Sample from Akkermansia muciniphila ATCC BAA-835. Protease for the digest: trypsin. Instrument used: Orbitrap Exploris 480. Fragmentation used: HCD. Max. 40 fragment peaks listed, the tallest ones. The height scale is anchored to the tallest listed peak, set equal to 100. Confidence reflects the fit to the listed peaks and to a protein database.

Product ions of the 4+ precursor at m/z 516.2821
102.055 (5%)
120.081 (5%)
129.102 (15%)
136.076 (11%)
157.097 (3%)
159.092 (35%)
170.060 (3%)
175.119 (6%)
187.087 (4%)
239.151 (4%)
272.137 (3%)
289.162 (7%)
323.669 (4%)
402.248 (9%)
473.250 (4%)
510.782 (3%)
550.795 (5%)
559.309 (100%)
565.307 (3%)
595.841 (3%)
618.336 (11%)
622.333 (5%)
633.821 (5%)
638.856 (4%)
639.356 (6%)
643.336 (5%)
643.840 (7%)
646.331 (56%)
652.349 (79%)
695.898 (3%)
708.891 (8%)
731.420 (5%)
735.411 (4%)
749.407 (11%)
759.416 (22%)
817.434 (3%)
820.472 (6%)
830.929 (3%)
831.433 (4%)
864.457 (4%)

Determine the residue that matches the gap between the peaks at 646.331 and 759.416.
Spacing 113.085 -> leucine or isoleucine (L/I), residue mass 113.084.

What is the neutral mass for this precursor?
The expression (m/z − 1.00728) × 4 evaluates to 2061.099 Da.

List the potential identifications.
  VRFNEIWPRELGYINR (confidence 99%)

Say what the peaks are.
559.309 = y9++, 652.349 = y10++, 646.331 = b5, 159.092 = immonium W, 759.416 = b6, 618.336 = a5, 136.076 = immonium Y, 749.407 = b12++, 402.248 = y3, 708.891 = y11++, 289.162 = y2, 643.840 = y10-NH3++, 175.119 = y1, 550.795 = y9-NH3++, 102.055 = immonium E, 622.333 = y5, 120.081 = b2-NH3++, 731.420 = a6, 239.151 = b2-NH3, 735.411 = y6, 323.669 = b5++, 831.433 = b13++ iso1, 473.250 = b7++, 864.457 = y7, 565.307 = y4, 830.929 = b13++, 272.137 = y2-NH3, 510.782 = y8++

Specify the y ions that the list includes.
y1, y2, y3, y4, y5, y6, y7, y8, y9, y10 and y11.